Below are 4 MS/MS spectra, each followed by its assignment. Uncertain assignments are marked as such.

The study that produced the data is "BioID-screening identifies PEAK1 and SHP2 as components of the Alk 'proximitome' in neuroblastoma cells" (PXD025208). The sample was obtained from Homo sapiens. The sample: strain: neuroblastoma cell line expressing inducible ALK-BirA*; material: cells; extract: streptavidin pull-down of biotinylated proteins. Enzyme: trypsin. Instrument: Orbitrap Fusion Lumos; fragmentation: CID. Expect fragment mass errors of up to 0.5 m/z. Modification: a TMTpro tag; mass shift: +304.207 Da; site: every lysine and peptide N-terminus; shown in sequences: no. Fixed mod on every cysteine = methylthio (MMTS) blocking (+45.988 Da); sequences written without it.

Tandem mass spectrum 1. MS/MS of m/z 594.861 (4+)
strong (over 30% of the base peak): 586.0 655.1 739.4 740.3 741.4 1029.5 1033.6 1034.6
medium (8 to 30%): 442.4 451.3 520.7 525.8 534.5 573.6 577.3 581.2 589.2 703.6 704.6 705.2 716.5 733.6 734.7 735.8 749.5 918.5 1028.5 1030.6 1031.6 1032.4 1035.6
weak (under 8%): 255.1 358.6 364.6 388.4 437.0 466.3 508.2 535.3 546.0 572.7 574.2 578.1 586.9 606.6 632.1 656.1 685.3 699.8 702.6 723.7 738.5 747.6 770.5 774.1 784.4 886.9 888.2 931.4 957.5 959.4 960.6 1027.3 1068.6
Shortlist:
#1 GVQLQTHPNVDKK	moderate
Peaks accounted for: y2++ 442.4; y1 451.3; b6++ 466.3; b7-H2O++ 525.8; b3 589.2; y6++ 655.1; b4-NH3 685.3; b4 702.6; y7++ 723.7; b11++ 747.6; y8++ 774.1; b7 1068.6

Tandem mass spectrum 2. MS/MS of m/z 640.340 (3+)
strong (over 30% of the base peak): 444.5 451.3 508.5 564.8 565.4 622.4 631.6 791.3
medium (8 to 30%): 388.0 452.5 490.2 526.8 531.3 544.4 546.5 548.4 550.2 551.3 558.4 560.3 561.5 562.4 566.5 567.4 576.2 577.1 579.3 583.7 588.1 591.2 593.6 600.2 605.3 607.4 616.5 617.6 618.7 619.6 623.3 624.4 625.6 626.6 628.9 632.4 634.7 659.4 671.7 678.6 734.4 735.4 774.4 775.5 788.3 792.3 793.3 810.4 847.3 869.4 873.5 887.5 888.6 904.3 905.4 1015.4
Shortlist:
#1 LLQDLQLGDEEDAR	high
Mods: only the fixed ones; Calculated mass: 1917.9968 Da
Peaks accounted for: y4 490.2; b2 531.3; b7++ 564.8; b8++ 593.6; a3 631.6; b3 659.4; y6 734.4; b4 774.4; b4 isotope 775.5; y7 791.3; y7 isotope 792.3; b5 887.5; b5 isotope 888.6; y8 904.3; b6 or y9-NH3 1015.4

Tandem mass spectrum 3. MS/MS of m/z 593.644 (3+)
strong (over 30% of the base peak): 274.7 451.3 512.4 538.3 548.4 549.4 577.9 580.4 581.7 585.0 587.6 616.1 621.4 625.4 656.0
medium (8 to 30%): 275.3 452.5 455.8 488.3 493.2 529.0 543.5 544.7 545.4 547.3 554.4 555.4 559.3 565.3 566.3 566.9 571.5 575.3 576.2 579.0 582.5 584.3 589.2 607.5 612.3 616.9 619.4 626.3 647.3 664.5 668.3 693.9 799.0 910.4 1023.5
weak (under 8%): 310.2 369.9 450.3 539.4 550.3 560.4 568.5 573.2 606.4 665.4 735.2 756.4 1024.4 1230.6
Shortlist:
#1 TEMEDLMSSK	high
Mods: only the fixed ones; Calculated mass: 1777.9087 Da
Peaks accounted for: y1 451.3; y1 isotope 452.5; b5++ 455.8; y6++ 493.2; b6++ 512.4; y2 538.3; y2 isotope 539.4; b7++ 577.9; parent-H2O+++ 587.6; b8-H2O++ 612.3; b8++ 621.4; y3 625.4; y3 isotope 626.3; b9-H2O++ 656.0; y4 756.4; b5 910.4; b6 1023.5; b6 isotope 1024.4

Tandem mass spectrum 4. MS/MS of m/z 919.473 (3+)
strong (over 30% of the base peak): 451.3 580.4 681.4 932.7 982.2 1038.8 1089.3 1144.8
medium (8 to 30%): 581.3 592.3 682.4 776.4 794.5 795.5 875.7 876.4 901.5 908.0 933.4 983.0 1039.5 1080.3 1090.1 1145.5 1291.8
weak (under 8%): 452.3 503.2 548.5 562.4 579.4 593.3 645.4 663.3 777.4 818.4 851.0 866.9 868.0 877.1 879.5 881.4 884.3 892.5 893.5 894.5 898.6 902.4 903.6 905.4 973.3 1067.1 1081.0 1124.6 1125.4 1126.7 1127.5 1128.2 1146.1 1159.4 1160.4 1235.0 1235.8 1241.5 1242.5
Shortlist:
#1 SEAPETPM[+15.9949]EEEAELVLTEK	high
Mods: oxidation on M8; Calculated mass: 2755.3971 Da
Peaks accounted for: y1 451.3; y1 isotope 452.3; y2-H2O 562.4; y2 580.4; y2 isotope 581.3; b3 592.3; b3 isotope 593.3; y3 681.4; y3 isotope 682.4; y4 794.5; y4 isotope 795.5; b5 818.4; b13++ 875.7; y5 893.5; y5 isotope 894.5; b6-H2O 901.5; b6-H2O isotope 902.4; b14++ 932.7; b15++ 982.2; b16++ 1038.8; b17-H2O++ 1080.3; b17++ 1089.3; b18-H2O++ 1144.8; b8-H2O 1145.5